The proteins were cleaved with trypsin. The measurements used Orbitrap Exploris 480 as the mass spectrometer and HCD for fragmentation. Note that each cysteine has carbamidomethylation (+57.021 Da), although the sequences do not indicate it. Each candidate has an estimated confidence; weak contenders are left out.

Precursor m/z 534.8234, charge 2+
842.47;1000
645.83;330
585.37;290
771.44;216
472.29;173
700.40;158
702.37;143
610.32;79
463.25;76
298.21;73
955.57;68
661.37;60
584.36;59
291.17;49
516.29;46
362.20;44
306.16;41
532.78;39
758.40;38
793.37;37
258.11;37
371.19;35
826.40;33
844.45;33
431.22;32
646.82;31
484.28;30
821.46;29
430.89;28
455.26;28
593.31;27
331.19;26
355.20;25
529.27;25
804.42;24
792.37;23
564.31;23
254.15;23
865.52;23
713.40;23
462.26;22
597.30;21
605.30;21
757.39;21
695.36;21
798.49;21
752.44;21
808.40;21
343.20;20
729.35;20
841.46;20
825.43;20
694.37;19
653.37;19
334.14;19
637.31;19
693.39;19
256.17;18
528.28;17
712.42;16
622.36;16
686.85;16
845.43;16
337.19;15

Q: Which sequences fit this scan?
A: IIAADLPVTR [0.99]

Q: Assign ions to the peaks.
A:
472.29  y4
585.37  y5
700.40  y6
771.44  y7
842.47  y8
955.57  y9
298.21  b3
484.28  b5
455.26  y4-NH3
256.17  int IAA
258.11  int AAD
371.19  int IAAD

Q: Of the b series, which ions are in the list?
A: b3 and b5.

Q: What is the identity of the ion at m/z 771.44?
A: The peak at m/z 771.44 is y7: the last 7 residues (ADLPVTR), charge 1+.

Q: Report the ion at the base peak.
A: Ion y8 is the peak at m/z 842.47: the last 8 residues (AADLPVTR), charge 1+.